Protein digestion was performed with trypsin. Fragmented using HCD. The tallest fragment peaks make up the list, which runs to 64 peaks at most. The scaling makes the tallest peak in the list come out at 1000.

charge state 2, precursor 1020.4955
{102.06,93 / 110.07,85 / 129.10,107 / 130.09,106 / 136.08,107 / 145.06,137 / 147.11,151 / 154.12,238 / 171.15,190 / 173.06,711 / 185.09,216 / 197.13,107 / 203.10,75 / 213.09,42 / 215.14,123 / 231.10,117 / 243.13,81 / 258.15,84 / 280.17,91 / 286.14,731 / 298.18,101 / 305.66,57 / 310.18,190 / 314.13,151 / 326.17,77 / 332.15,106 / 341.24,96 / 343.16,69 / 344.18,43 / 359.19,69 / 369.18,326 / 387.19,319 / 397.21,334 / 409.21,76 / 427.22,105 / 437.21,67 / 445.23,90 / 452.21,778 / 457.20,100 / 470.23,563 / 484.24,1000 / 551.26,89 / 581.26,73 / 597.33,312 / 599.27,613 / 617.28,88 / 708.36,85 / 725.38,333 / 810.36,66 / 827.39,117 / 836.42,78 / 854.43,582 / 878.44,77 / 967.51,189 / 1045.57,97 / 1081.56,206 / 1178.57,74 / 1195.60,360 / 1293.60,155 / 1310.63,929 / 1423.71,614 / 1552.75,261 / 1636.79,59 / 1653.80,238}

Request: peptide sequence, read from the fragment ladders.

The precursor has m/z 1020.4955 and charge 2+, which gives a neutral mass of 2038.976 Da.

y ladder, read from the C-terminal end, beginning with water plus a proton (19.018):
y1 147.11: +128.09 = K
y2 310.18: +163.07 = Y
y3 397.21: +87.03 = S
y4 484.24: +87.03 = S
y5 597.33: +113.09 = L/I
y6 725.38: +128.05 = Q
y7 854.43: +129.05 = E
y8 967.51: +113.08 = L/I
y9 1081.56: +114.05 = N
y10 1195.60: +114.04 = N
y11 1310.63: +115.03 = D
y12 1423.71: +113.08 = L/I
y13 1552.75: +129.04 = E
y14 1653.80: +101.05 = T
Gap between the last y ion and the whole peptide (MH+): 386.18 = a gap, left open

The b ions, taken from the N-terminus, build up from a proton (1.007):
b? 173.06: +172.05 = a gap consistent with D + G
b? 286.14: +113.08 = L/I
b? 387.19: +101.05 = T
b? 617.28: +230.09 = a gap consistent with E + T, or M + V

Reading, N- to C-terminus: <172.05>LTTELDNNLEQLSSYK (unresolved stretches are given as masses). L = Leu or Ile.

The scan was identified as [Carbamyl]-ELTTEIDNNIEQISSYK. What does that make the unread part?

[Carbamyl]-E weighs 172.048, for the gap of 172.05.
Total: 2038.969 Da calculated, 2038.976 Da from the precursor.

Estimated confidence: probable
Annotation:
m/z 484.24: y4
m/z 1310.63: y11
m/z 286.14: b2
m/z 173.06: b1
m/z 1423.71: y12
m/z 599.27: b5-H2O
m/z 854.43: y7
m/z 470.23: b4-H2O
m/z 1195.60: y10
m/z 397.21: y3
m/z 725.38: y6
m/z 369.18: b3-H2O
m/z 387.19: b3
m/z 597.33: y5
m/z 1552.75: y13
m/z 1653.80: y14
m/z 185.09: internal-TT-H2O
m/z 1081.56: y9
m/z 310.18: y2
m/z 967.51: y8
m/z 1293.60: y11-NH3
m/z 314.13: internal-TTE-H2O
m/z 147.11: y1
m/z 145.06: a1
m/z 215.14: internal-LT
m/z 231.10: internal-TE
m/z 136.08: imm(Y)
m/z 197.13: internal-LT-H2O
m/z 129.10: y1-H2O
m/z 130.09: y1-NH3
m/z 332.15: internal-TTE
m/z 457.20: internal-IDNN
m/z 102.06: imm(E)
m/z 445.23: internal-LTTE
m/z 617.28: b5
m/z 708.36: y6-NH3
m/z 258.15: a2
m/z 243.13: internal-EI
m/z 836.42: y7-H2O
m/z 326.17: internal-TEI-H2O
m/z 203.10: internal-TT
m/z 1178.57: y10-NH3
m/z 343.16: internal-IDN
m/z 359.19: a3
m/z 344.18: internal-TEI
m/z 213.09: internal-TE-H2O